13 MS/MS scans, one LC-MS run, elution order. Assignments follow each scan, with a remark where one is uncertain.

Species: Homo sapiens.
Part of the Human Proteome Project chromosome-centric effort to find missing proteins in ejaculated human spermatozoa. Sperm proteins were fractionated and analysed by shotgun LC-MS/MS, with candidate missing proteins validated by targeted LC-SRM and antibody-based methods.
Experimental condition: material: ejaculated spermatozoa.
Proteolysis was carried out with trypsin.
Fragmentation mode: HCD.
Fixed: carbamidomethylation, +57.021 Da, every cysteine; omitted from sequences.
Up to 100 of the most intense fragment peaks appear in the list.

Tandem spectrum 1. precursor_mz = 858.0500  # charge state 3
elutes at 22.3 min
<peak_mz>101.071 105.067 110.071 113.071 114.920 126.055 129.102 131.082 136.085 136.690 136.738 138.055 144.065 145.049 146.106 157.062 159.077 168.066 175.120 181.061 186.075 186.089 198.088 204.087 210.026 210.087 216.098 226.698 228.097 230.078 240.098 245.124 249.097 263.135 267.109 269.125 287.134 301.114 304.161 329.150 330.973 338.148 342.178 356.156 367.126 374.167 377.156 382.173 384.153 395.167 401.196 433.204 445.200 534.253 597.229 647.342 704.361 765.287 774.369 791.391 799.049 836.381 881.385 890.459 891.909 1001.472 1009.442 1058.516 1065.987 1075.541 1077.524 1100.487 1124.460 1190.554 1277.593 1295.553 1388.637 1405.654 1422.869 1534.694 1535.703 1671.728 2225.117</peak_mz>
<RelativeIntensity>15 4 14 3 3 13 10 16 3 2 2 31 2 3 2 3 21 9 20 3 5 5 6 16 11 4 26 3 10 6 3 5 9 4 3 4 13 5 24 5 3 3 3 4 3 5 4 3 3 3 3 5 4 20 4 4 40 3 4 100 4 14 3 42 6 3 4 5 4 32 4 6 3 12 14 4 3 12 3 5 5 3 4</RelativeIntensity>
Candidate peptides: {"ASSQAN[Deamidated]NVQHEQSDGQVSGLTEER": "long shot, 35%", "ASSQANN[Deamidated]VQHEQSDGQVSGLTEER": "long shot, 35%", "ASSQANNVQ[Deamidated]HEQSDGQVSGLTEER": "long shot, 20%"}
Positional isomers that this scan does not fully resolve.
Neutral mass: 2571.128 Da
Peaks accounted for (best match):
175.120,y_1
304.161,y_2
433.204,y_3
534.253,y_4
647.342,y_5
704.361,y_6
791.391,y_7
890.459,y_8
1075.541,y_10
1190.554,y_11
1277.593,y_12
1405.654,y_13
1534.694,y_14
1671.728,y_15
836.381,y_15^2+
159.077,b_2
374.167,b_4
445.200,b_5
1295.553,b_12
287.134,y_2-NH3
774.369,y_7-NH3
1001.472,y_9-NH3
1058.516,y_10-NH3
1388.637,y_13-NH3
891.909,y_16-NH3^2+
228.097,b_3-H2O
356.156,b_4-H2O
131.082,a_2
186.089,int GQ
198.088,int SQ-H2O
216.098,int SQ
230.078,int N[Deamidated]N
249.097,int HE-H2O
267.109,int HE
301.114,int AN[Deamidated]N
342.178,int NVQ
377.156,int QHE-H2O
395.167,int QHE
101.071,Imm-Q
110.071,Imm-H
1535.703,y_14 13C

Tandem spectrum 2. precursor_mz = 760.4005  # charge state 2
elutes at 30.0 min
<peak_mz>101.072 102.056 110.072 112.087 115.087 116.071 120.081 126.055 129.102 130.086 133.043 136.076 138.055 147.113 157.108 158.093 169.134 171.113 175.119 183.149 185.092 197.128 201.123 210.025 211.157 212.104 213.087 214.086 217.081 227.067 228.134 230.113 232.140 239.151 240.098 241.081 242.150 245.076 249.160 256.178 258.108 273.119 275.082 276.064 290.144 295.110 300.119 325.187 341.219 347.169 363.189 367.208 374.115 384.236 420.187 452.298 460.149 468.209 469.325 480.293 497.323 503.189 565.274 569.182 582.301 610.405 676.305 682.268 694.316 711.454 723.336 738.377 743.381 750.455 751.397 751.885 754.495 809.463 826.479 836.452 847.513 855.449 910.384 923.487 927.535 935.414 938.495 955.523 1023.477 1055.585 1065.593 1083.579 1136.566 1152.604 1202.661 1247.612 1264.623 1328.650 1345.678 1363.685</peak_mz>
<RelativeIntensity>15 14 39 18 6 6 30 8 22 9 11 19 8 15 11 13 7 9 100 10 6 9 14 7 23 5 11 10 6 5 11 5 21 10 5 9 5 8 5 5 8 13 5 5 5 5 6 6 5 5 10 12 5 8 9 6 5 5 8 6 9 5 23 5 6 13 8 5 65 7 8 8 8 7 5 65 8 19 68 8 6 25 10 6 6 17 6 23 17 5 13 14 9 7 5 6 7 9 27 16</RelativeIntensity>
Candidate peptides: {"RVQILTDEQFDR": "near certain, 99%"}
Molecular formula: C65H106N20O22; Neutral mass: 1518.786 Da; Order not fixed by the main ion series: none
Peaks accounted for:
175.119,y_1
290.144,y_2
565.274,y_4
694.316,y_5
910.384,y_7
1023.477,y_8
1136.566,y_9
1264.623,y_10
1363.685,y_11
256.178,b_2
384.236,b_3
497.323,b_4
610.405,b_5
711.454,b_6
826.479,b_7
955.523,b_8
1083.579,b_9
1345.678,b_11
157.108,y_1-H2O
158.093,y_1-NH3
273.119,y_2-NH3
420.187,y_3-NH3
676.305,y_5-H2O
239.151,b_2-NH3
367.208,b_3-NH3
480.293,b_4-NH3
938.495,b_8-NH3
1328.650,b_11-NH3
469.325,a_4
1055.585,a_9
751.397,p-H2O^2+
751.885,p-NH3^2+
217.081,int TD
227.067,int DE-H2O
228.134,int VQ
230.113,int EQ-CO
240.098,int EQ-H2O
242.150,int QI
245.076,int DE
258.108,int EQ
341.219,int VQI
101.072,Imm-Q
102.056,Imm-E
112.087,Imm-R-NH3
120.081,Imm-F

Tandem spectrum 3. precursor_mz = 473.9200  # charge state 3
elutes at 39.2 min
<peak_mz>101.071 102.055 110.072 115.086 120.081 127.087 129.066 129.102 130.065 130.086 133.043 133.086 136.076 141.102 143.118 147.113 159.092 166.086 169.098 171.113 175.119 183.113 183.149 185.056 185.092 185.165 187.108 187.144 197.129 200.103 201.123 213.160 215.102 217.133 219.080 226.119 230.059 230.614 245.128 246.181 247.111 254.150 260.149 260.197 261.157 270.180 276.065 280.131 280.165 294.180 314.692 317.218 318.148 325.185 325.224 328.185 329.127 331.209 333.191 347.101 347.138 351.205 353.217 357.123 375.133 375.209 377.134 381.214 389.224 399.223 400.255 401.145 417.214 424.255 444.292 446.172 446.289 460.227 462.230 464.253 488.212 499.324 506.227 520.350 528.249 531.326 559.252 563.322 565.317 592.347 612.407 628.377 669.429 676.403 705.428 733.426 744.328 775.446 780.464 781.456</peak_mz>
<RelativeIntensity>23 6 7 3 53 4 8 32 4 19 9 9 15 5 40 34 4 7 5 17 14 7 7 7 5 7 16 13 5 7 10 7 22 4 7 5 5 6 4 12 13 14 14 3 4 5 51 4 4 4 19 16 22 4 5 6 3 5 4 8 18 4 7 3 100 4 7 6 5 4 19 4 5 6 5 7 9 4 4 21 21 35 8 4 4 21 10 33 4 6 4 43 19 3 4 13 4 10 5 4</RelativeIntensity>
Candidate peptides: {"CDVIAQGIVM[Oxidation]AVK": "very likely, 90%"}
Molecular formula: C60H106N16O19S2; Neutral mass: 1418.738 Da; Order not fixed by the main ion series: C1-D2
Peaks accounted for:
147.113,y_1
246.181,y_2
317.218,y_3
464.253,y_4
563.322,y_5
676.403,y_6
733.426,y_7
276.065,b_2
375.133,b_3
488.212,b_4
559.252,b_5
744.328,b_7
129.102,y_1-H2O
130.086,y_1-NH3
400.255,y_4-CH4SO
499.324,y_5-CH4SO
612.407,y_6-CH4SO
669.429,y_7-CH4SO
357.123,b_3-H2O
133.043,a_1
347.138,a_3
270.180,int GIV
318.148,int VM[Oxidation]A
328.185,int DVI
399.223,int DVIA
417.214,int GIVM[Oxidation]
101.071,Imm-Q

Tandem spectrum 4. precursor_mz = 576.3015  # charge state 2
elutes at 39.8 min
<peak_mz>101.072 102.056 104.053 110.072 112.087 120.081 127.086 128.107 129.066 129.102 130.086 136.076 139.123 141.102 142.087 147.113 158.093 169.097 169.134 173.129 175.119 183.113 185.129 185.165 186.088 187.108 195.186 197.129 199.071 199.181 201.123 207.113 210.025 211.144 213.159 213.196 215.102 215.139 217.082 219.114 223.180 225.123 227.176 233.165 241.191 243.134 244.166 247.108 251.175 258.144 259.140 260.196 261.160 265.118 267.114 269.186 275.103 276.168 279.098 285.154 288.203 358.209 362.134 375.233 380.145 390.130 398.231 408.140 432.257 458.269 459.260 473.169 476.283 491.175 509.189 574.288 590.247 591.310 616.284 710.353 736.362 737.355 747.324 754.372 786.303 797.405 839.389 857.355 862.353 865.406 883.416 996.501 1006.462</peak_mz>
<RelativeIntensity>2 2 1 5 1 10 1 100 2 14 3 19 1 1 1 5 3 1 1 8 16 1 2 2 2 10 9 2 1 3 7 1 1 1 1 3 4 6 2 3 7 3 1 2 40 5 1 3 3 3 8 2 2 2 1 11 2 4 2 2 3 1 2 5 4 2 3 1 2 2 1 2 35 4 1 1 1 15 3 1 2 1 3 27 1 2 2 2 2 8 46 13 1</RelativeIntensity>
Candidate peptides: {"[Acetyl]-LLEYDTVTR": "near certain, 99%"}
Molecular formula: C51H82N12O18; Neutral mass: 1150.588 Da; Order not fixed by the main ion series: none
Peaks accounted for:
175.119,y_1
276.168,y_2
375.233,y_3
476.283,y_4
591.310,y_5
754.372,y_6
883.416,y_7
996.501,y_8
269.186,b_2
398.231,b_3
158.093,y_1-NH3
259.140,y_2-NH3
358.209,y_3-NH3
458.269,y_4-H2O
459.260,y_4-NH3
574.288,y_5-NH3
736.362,y_6-H2O
737.355,y_6-NH3
865.406,y_7-H2O
251.175,b_2-H2O
128.107,a_1
241.191,a_2
173.129,int TV-CO
183.113,int TV-H2O
199.071,int DT-H2O
201.123,int TV
215.139,int LE-CO
217.082,int DT
225.123,int LE-H2O
243.134,int LE
279.098,int YD
362.134,int YDT-H2O
380.145,int YDT
390.130,int EYD-H2O
408.140,int EYD
509.189,int EYDT
102.056,Imm-E
112.087,Imm-R-NH3
136.076,Imm-Y

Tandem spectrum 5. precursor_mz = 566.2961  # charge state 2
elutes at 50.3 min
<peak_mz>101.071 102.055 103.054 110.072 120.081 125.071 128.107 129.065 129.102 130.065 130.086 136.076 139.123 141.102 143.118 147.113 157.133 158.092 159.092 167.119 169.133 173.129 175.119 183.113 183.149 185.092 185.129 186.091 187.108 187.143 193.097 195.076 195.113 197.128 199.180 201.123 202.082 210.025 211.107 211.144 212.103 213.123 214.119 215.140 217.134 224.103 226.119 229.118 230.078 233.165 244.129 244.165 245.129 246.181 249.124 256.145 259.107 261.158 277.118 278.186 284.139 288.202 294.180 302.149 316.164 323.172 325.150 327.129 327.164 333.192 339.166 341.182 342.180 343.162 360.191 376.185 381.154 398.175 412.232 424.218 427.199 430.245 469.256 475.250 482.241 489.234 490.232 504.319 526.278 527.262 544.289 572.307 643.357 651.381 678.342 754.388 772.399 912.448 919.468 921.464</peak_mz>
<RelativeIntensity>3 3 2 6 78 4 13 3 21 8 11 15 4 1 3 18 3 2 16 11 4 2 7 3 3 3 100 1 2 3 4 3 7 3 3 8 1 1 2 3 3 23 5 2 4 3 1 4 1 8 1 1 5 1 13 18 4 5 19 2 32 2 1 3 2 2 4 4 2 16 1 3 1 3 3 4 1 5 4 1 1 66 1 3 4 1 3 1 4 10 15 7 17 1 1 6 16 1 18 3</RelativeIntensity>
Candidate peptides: {"[Acetyl]-GLFEVNPWK": "near certain, 99%"}
Molecular formula: C55H78N12O14; Neutral mass: 1130.578 Da; Order not fixed by the main ion series: G1-L2
Peaks accounted for:
147.113,y_1
333.192,y_2
430.245,y_3
544.289,y_4
643.357,y_5
772.399,y_6
919.468,y_7
213.123,b_2
360.191,b_3
489.234,b_4
129.102,y_1-H2O
130.086,y_1-NH3
316.164,y_2-NH3
412.232,y_3-H2O
526.278,y_4-H2O
527.262,y_4-NH3
754.388,y_6-H2O
195.113,b_2-H2O
342.180,b_3-H2O
185.129,a_2
201.123,int EV-CO
211.107,int EV-H2O
212.103,int NP
214.119,int VN
229.118,int EV
233.165,int LF-CO
249.124,int FE-CO
256.145,int PW-CO
259.107,int FE-H2O
261.158,int LF
277.118,int FE
284.139,int PW
325.150,int EVN-H2O
343.162,int EVN
376.185,int FEV
490.232,int FEVN
102.055,Imm-E
120.081,Imm-F
159.092,Imm-W

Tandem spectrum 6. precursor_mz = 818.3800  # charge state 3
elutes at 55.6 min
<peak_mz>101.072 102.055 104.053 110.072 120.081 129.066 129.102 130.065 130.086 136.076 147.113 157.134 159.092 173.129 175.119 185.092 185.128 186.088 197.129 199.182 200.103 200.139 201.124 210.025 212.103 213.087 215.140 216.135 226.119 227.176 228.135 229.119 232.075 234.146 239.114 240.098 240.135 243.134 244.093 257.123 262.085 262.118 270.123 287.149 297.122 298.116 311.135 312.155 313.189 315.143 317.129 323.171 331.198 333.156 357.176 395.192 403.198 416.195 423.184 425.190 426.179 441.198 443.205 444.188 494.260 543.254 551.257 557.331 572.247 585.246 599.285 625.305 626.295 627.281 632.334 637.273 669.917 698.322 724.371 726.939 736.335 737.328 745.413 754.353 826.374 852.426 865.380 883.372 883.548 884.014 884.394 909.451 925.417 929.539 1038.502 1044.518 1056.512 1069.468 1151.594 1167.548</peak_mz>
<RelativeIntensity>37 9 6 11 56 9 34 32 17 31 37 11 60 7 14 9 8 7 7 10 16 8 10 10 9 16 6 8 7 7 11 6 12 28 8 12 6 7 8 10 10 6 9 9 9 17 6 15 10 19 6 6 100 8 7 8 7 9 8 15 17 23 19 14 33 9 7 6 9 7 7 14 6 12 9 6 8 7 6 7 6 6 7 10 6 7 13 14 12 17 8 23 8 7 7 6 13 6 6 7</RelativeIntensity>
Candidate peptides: {"QWQPDVEWAQ[Deamidated]QFGGAVMYPSK": "toss-up, 45%", "QWQPDVEWAQQ[Deamidated]FGGAVMYPSK": "long shot, 30%", "QWQPDVEWAQQFGGAVMYPSK isolated at M+1": "long shot, 20%"}
Neutral mass: 2452.118 Da
Peaks accounted for (best match):
147.113,y_1
234.146,y_2
331.198,y_3
494.260,y_4
625.305,y_5
724.371,y_6
852.426,y_8
909.451,y_9
1056.512,y_10
315.143,b_2
443.205,b_3
754.353,b_6
1069.468,b_8
129.102,y_1-H2O
130.086,y_1-NH3
216.135,y_2-H2O
313.189,y_3-H2O
1038.502,y_10-H2O
1167.548,y_11-NH3
298.116,b_2-NH3
425.190,b_3-H2O
426.179,b_3-NH3
637.273,b_5-H2O
736.335,b_6-H2O
737.328,b_6-NH3
865.380,b_7-H2O
101.072,a_1
287.149,a_2
129.066,int GA
185.092,int PS
186.088,int GGA
201.124,int VE-CO
213.087,int PD
226.119,int QP
228.135,int GAV
229.119,int VE
262.118,int FGG
312.155,int PDV
333.156,int QFG
441.198,int PDVE
627.281,int PDVEW
102.055,Imm-E
104.053,Imm-M
120.081,Imm-F
136.076,Imm-Y
159.092,Imm-W

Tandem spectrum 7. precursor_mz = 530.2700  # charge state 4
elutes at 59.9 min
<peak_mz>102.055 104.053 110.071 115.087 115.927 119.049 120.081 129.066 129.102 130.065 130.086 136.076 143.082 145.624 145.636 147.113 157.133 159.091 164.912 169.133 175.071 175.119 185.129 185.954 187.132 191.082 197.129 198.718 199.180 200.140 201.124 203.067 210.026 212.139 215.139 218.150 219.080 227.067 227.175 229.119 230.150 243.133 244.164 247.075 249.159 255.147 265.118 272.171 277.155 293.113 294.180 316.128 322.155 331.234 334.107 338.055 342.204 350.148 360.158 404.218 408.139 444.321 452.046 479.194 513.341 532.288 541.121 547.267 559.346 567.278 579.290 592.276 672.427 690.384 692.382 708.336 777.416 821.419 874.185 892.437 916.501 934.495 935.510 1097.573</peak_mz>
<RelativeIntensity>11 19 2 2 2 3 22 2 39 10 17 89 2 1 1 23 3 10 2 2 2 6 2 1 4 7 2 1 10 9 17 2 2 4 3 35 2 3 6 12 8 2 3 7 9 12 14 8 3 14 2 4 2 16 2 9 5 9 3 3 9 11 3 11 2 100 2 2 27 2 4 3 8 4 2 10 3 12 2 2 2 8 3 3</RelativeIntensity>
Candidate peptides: {"TKYWELIYEDSMDLIAK": "near certain, 99%"}
Molecular formula: C98H148N20O30S; Neutral mass: 2117.051 Da; Order not fixed by the main ion series: T1-K2, Y3-W4
Peaks accounted for:
147.113,y_1
218.150,y_2
331.234,y_3
444.321,y_4
559.346,y_5
690.384,y_6
777.416,y_7
892.437,y_8
230.150,b_2
579.290,b_4
708.336,b_5
821.419,b_6
934.495,b_7
1097.573,b_8
129.102,y_1-H2O
130.086,y_1-NH3
200.140,y_2-H2O
201.124,y_2-NH3
212.139,b_2-H2O
916.501,b_7-H2O
157.133,int IA-CO
175.071,int DS-CO
185.129,int IA
199.180,int LI-CO
203.067,int DS
215.139,int EL-CO
219.080,int SM
227.175,int LI
229.119,int DL
243.133,int EL
247.075,int MD
249.159,int IY-CO
265.118,int YE-CO
277.155,int IY
293.113,int YE
316.128,int WE
322.155,int YW-CO
334.107,int DSM
342.204,int DLI
350.148,int YW
360.158,int MDL
408.139,int YED
479.194,int YWE
592.276,int YWEL
102.055,Imm-E
104.053,Imm-M
136.076,Imm-Y
159.091,Imm-W

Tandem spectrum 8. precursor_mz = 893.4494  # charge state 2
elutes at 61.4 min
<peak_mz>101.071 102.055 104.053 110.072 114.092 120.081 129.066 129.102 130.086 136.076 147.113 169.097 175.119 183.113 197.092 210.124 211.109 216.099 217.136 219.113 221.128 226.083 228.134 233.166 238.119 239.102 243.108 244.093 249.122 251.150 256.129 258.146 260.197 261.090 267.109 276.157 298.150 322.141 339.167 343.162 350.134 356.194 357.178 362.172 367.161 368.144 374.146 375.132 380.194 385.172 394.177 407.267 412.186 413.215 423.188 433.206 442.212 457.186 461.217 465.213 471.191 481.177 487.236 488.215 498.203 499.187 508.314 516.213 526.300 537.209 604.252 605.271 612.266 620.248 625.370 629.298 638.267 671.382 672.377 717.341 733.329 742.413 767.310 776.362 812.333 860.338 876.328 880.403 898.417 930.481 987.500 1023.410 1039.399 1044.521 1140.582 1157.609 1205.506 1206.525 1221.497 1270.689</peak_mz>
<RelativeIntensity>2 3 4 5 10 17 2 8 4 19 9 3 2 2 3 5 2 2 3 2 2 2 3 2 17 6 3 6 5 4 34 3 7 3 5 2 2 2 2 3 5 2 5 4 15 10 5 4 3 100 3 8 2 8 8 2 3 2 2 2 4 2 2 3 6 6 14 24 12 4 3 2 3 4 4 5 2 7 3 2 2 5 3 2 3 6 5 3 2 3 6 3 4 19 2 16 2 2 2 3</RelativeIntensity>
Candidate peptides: {"[Acetyl]-VNEMIIGGGMAYTFLK": "near certain, 99%"}
Molecular formula: C81H128N18O23S2; Neutral mass: 1784.884 Da; Order not fixed by the main ion series: V1-N2, G9-M10
Peaks accounted for:
147.113,y_1
260.197,y_2
407.267,y_3
508.314,y_4
671.382,y_5
742.413,y_6
930.481,y_8
987.500,y_9
1044.521,y_10
1157.609,y_11
1270.689,y_12
256.129,b_2
385.172,b_3
516.213,b_4
629.298,b_5
129.102,y_1-H2O
130.086,y_1-NH3
1140.582,y_11-NH3
238.119,b_2-H2O
239.102,b_2-NH3
367.161,b_3-H2O
368.144,b_3-NH3
498.203,b_4-H2O
499.187,b_4-NH3
612.266,b_5-NH3
114.092,a_1
228.134,a_2
357.178,a_3
488.215,a_4
216.099,int NE-CO
221.128,int TF-CO
226.083,int NE-H2O
244.093,int NE
249.122,int TF
261.090,int EM
375.132,int NEM
394.177,int YTF-H2O
412.186,int YTF
102.055,Imm-E
104.053,Imm-M
120.081,Imm-F
136.076,Imm-Y

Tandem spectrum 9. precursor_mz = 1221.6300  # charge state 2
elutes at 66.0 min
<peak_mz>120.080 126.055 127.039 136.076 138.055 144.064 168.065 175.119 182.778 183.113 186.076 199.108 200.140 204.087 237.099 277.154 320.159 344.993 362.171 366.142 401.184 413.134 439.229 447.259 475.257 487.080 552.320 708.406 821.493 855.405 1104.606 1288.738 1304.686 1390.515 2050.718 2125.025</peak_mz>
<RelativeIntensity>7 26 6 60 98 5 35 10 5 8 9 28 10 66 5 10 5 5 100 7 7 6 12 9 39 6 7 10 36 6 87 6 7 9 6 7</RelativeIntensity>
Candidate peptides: {"[Acetyl]-GVYIIGSSGFDSIPADLGVIYTR": "very likely, 90%"}
Molecular formula: C112H172N26O35; Neutral mass: 2441.245 Da; Order not fixed by the main ion series: G1-V2, I5-I13, P14-D16, G18-V19, Y21-T22
Peaks accounted for:
175.119,y_1
439.229,y_3
552.320,y_4
708.406,y_6
821.493,y_7
1104.606,y_10
199.108,b_2
362.171,b_3
475.257,b_4
447.259,a_4
277.154,int YI
120.080,Imm-F
136.076,Imm-Y

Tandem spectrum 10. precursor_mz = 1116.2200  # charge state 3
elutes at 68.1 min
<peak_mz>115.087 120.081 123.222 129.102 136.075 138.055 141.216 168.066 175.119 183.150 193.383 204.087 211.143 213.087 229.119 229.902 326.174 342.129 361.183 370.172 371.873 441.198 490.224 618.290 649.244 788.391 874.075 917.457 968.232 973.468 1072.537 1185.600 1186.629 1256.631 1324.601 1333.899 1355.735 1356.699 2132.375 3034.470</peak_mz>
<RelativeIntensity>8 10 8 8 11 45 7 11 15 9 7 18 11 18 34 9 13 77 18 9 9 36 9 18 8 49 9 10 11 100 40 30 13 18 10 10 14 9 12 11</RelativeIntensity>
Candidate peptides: {"VEPIPWN[Deamidated]QAEGDLTPDEVVALVGQGLQEGER": "toss-up, 55%", "VEPIPWNQ[Deamidated]AEGDLTPDEVVALVGQGLQEGER": "long shot, 35%", "anything else": "long shot, 10%"}
Positional isomers that this scan does not fully resolve.
Neutral mass: 3345.638 Da
Peaks accounted for (best match):
175.119,y_1
361.183,y_3
490.224,y_4
618.290,y_5
788.391,y_7
973.468,y_9
1072.537,y_10
1355.735,y_13
229.119,b_2
326.174,b_3
183.150,int PI-CO
211.143,int PI
213.087,int PD
342.129,int PDE
441.198,int PDEV

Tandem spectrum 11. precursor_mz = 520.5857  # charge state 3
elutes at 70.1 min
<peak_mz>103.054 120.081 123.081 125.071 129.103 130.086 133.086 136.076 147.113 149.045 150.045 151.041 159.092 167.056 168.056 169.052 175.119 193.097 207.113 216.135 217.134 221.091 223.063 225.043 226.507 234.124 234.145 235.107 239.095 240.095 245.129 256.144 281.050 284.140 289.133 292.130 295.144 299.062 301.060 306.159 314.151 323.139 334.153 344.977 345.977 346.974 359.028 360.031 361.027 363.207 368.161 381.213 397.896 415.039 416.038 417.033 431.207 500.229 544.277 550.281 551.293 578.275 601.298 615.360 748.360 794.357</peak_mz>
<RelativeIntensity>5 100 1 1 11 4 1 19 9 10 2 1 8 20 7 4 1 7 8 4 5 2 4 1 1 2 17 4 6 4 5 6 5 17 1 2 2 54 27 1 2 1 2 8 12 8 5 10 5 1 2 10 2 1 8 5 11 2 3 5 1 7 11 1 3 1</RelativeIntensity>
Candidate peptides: {"FPWFFSFGYFSK": "near certain, 99%"}
Molecular formula: C84H98N14O16; Neutral mass: 1558.735 Da; Order not fixed by the main ion series: F1-P2, F5-S6
Peaks accounted for:
147.113,y_1
234.145,y_2
381.213,y_3
544.277,y_4
601.298,y_5
748.360,y_6
245.129,b_2
431.207,b_3
578.275,b_4
129.103,y_1-H2O
130.086,y_1-NH3
216.135,y_2-H2O
217.134,a_2
550.281,a_4
193.097,int GY-CO
207.113,int FS-CO
221.091,int GY
235.107,int FS
256.144,int PW-CO
284.140,int PW
292.130,int SFG
295.144,int FF
306.159,int WF-CO
334.153,int WF
368.161,int FGY
120.081,Imm-F
136.076,Imm-Y
159.092,Imm-W

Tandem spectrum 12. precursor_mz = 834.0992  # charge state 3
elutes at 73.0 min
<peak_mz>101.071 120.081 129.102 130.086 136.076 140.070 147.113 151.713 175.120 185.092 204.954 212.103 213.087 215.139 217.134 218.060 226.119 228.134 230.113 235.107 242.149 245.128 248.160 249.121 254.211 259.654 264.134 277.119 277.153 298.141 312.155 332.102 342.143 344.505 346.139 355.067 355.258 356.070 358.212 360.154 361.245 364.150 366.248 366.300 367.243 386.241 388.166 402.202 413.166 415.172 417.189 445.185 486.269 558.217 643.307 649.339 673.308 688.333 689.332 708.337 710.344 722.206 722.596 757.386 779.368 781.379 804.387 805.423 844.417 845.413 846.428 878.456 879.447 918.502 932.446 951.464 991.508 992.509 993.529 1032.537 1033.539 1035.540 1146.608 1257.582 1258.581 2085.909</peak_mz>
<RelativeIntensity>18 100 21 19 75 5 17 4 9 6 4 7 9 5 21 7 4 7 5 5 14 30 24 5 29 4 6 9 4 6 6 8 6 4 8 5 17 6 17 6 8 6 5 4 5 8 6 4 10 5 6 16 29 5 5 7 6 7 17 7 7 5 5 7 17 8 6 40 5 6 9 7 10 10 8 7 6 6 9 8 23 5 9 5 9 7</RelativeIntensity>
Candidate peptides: {"QTFESLPFLQYIN[Deamidated]LGCNLITK": "very likely, 90%"}
Molecular formula: C115H178N26O34S; Neutral mass: 2499.276 Da; Order not fixed by the main ion series: Q1-T2, F3-Y11, G15-L18
Peaks accounted for:
147.113,y_1
248.160,y_2
361.245,y_3
805.423,y_7
918.502,y_8
1033.539,y_9
1146.608,y_10
230.113,b_2
129.102,y_1-H2O
130.086,y_1-NH3
212.103,b_2-H2O
213.087,b_2-NH3
360.154,b_3-NH3
688.333,b_6-H2O
932.446,b_8-H2O
101.071,a_1
332.102,int GCN
346.139,int FES-H2O
358.212,int LPF
364.150,int FES
388.166,int CNL
445.185,int LGCN
486.269,int PFLQ
120.081,Imm-F
136.076,Imm-Y

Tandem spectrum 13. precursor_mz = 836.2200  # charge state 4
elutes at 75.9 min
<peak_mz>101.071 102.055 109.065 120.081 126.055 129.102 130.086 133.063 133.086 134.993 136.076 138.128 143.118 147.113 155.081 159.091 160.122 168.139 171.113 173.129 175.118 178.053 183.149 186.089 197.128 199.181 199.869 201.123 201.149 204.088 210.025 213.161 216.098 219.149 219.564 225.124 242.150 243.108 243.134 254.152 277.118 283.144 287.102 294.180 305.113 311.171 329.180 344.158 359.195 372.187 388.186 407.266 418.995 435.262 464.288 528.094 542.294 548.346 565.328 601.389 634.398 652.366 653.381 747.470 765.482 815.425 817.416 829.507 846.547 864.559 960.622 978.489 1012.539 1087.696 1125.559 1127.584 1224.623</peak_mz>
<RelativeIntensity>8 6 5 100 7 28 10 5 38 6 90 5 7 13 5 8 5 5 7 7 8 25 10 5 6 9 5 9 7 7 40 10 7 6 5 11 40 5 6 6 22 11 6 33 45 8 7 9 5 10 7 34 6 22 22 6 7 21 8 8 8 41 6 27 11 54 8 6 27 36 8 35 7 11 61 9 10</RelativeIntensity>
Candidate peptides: {"QPIIISIVLQLSQQLSGINAVFYYSTGIFK isolated at M+1": "very likely, 85%", "anything else": "long shot, 15%"}
Molecular formula: C158H250N36O43; Neutral mass: 3340.851 Da (M+1 peak); Order not fixed by the main ion series: Q1-I7, L9-A20
Peaks accounted for:
147.113,y_1
294.180,y_2
407.266,y_3
464.288,y_4
565.328,y_5
652.366,y_6
815.425,y_7
978.489,y_8
1125.559,y_9
1224.623,y_10
765.482,b_7
864.559,b_8
129.102,y_1-H2O
130.086,y_1-NH3
435.262,b_4-NH3
548.346,b_5-NH3
634.398,b_6-H2O
747.470,b_7-H2O
846.547,b_8-H2O
960.622,b_9-NH3
1087.696,b_10-H2O
101.071,a_1
143.118,int GI-CO
171.113,int GI
173.129,int IS-CO
186.089,int NA
201.123,int IS
213.161,int IV
216.098,int SQ
242.150,int LQ
311.171,int QLS-H2O
329.180,int QLS
344.158,int SQQ
372.187,int SGIN
120.081,Imm-F
136.076,Imm-Y